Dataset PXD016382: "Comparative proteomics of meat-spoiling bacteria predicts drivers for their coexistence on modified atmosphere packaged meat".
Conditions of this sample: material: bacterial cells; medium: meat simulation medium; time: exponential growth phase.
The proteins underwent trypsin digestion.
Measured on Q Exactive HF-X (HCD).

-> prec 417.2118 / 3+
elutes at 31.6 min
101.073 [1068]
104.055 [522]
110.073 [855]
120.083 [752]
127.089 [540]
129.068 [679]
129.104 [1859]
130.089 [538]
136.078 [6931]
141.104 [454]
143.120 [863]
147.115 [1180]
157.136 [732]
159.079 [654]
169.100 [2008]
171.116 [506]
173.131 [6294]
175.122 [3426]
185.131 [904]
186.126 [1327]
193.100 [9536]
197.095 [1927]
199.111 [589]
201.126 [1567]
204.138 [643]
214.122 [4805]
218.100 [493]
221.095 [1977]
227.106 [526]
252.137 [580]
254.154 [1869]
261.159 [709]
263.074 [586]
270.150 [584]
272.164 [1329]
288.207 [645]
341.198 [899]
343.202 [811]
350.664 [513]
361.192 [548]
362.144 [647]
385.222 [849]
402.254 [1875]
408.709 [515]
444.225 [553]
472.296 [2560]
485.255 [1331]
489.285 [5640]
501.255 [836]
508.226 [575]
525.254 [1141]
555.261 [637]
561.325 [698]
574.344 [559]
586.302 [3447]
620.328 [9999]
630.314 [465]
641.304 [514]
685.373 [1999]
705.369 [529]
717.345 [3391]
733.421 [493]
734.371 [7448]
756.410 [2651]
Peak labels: no assignments
Plausible peptides: unassigned
Measured neutral mass: 1248.614 Da